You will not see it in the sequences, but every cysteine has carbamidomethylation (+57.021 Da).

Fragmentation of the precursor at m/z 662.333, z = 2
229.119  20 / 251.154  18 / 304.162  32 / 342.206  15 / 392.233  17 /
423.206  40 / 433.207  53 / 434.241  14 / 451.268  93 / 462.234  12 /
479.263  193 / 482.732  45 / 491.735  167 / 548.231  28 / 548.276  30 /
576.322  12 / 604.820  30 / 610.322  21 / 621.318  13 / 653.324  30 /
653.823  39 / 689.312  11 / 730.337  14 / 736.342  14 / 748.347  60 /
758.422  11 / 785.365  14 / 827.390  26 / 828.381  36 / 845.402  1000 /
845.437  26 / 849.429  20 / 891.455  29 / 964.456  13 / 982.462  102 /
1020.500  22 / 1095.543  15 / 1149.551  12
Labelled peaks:
y2 +ER: 304.162
y3 +E: 433.207
y4 +D: 548.231
y6 +SI: 748.347
y7 +P: 845.402
y7++: 423.206
y8 +H: 982.462
y8++: 491.735
y9 +L: 1095.543
y9++: 548.276
y10++ +L: 604.820
b2 +DL: 229.119
b3 +L: 342.206
b4 +H: 479.263
b5 +P: 576.322
b8 +SID: 891.455
b9 +E: 1020.500
b10 +E: 1149.551
y6-H2O: 730.337
y7-H2O: 827.390
y7-NH3: 828.381
y8-H2O: 964.456
y8-H2O++: 482.732
b7-H2O: 758.422
a4: 451.268
parent-H2O++: 653.324
parent-NH3++: 653.823
Matches:
  DLLHPSIDEER	0.99
Modified residues: none | Explained intensity: 92% | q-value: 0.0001 | Protein match: 40S ribosomal protein S27 (BJG266_LOCUS34108, A0A815T3V3) | Residues: 6-16 | Order not fixed by the main ion series: S6-I7

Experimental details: Species: Adineta vaga. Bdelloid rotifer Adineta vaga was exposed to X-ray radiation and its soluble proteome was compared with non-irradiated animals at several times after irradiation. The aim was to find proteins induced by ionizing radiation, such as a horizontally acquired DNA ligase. Conditions of this sample: material: whole animal soluble protein extract. The protease here was trypsin. The peptides were measured on timsTOF Pro.